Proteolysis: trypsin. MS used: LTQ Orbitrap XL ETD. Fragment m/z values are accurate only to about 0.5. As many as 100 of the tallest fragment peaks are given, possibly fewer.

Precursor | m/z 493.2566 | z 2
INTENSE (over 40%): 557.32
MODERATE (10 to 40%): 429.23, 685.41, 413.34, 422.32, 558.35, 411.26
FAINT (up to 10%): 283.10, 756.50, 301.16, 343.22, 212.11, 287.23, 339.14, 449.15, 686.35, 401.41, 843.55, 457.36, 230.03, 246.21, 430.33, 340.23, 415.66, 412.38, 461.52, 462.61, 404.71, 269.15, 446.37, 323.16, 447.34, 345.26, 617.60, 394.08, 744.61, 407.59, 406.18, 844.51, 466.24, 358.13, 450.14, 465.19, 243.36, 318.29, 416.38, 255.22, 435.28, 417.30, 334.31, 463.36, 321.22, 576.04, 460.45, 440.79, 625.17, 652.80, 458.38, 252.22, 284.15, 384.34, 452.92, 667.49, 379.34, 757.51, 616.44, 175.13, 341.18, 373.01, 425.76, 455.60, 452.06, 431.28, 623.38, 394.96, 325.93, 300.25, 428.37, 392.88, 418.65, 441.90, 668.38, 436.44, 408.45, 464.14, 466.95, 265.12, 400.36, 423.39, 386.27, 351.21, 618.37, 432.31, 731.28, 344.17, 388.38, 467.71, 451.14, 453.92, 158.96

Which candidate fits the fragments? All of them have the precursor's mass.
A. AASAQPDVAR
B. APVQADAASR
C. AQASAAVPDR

The peptide is AASAQPDVAR (A). How many b and y ions does each candidate match? 14 for A, 4 for B and 6 for C.

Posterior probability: 99%
Fragment assignments:
m/z 212.11: b3-H2O
m/z 246.21: y2
m/z 283.10: b4-H2O
m/z 301.16: b4
m/z 345.26: y3
m/z 411.26: b5-H2O
m/z 412.38: b5-H2O iso1
m/z 413.34: y8-H2O++
m/z 422.32: y8++
m/z 429.23: b5
m/z 430.33: b5 iso1
m/z 557.32: y5
m/z 558.35: y5 iso1
m/z 685.41: y6
m/z 686.35: y6 iso1
m/z 756.50: y7
m/z 757.51: y7 iso1
m/z 843.55: y8
m/z 844.51: y8 iso1